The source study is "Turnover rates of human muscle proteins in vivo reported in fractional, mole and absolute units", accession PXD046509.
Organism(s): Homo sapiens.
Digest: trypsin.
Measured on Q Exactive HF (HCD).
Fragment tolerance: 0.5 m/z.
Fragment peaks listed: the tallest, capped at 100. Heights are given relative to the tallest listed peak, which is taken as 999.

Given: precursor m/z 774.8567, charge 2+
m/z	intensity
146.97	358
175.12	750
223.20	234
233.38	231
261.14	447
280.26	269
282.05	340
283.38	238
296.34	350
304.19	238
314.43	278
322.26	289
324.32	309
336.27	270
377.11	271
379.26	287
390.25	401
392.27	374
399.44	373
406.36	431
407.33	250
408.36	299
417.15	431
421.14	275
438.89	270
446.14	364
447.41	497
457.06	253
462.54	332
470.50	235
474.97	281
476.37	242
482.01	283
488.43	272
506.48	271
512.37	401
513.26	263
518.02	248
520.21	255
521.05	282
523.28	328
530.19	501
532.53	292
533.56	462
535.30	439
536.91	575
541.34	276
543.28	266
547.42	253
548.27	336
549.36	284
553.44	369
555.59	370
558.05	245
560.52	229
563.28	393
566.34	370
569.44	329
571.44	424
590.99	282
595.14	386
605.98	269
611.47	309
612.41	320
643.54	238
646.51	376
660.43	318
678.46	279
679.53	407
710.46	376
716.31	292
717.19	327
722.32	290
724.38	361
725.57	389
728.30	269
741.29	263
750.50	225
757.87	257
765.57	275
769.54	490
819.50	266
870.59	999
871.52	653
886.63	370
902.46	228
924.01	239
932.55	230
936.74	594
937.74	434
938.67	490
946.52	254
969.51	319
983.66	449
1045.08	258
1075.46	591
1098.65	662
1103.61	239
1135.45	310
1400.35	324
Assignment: (carb)-MEFDIC(cam)YTSVLK
ID confidence: strong, 85%
Also possible: other [very weak, 15%]
PTMs: carbamylation on the N-terminus and carbamidomethylation on C6
Cleavages seen: 8 of 11
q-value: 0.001
Protein match: Phosphoglycerate mutase 2 (PGAM2, P15259)
Fragment matches: 175.12 -> b1 | 304.19 -> b2 | 547.42 -> y5 | 548.27 -> b4-H2O | 566.34 -> b4 | 679.53 -> b5 | 710.46 -> y6 | 870.59 -> y7 | 871.52 -> y7 iso1 | 983.66 -> y8 | 1098.65 -> y9 | 1103.61 -> b8